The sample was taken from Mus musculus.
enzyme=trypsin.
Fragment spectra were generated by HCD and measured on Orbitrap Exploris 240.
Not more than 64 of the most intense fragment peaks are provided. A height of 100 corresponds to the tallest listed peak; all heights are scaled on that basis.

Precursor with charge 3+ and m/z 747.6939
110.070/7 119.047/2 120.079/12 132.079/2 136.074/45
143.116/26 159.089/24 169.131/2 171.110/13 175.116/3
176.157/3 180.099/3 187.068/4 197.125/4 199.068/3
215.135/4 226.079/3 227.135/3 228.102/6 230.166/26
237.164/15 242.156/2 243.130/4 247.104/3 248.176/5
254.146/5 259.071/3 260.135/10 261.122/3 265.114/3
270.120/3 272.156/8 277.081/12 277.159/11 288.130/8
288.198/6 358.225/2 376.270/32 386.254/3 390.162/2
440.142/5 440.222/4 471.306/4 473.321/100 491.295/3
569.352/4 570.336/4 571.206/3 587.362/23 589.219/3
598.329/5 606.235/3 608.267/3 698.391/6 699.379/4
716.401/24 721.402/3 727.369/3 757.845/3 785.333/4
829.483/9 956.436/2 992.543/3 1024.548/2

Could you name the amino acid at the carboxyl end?
K, that is, lysine.

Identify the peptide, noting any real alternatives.
GITWGEDTLM(+15.99)EYLENPK(+229.16) [firm, 98%]

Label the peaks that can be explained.
376.27 = y1, 473.32 = y2, 237.16 = y2 2+, 587.36 = y3, 716.40 = y4, 829.48 = y5, 992.54 = y6, 171.11 = b2, 272.16 = b3, 569.35 = y3-H2O, 570.34 = y3-NH3, 698.39 = y4-H2O, 699.38 = y4-NH3, 254.15 = b3-H2O, 440.22 = b4-H2O, 143.12 = a2, 187.07 = int. GE, 197.13 = int. IT-H2O, 215.14 = int. IT, 243.13 = int. LE, 259.07 = int. M(+15.99)E-H2O, 260.14 = int. TW-CO, 261.12 = int. LM(+15.99), 270.12 = int. TW-H2O, 277.08 = int. M(+15.99)E, 288.13 = int. TW, 390.16 = int. LM(+15.99)E, 440.14 = int. M(+15.99)EY, 136.07 = imm. Y, 159.09 = imm. W, 230.17 = cleaved tag

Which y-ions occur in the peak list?
y1, y2, y3, y4, y5 and y6.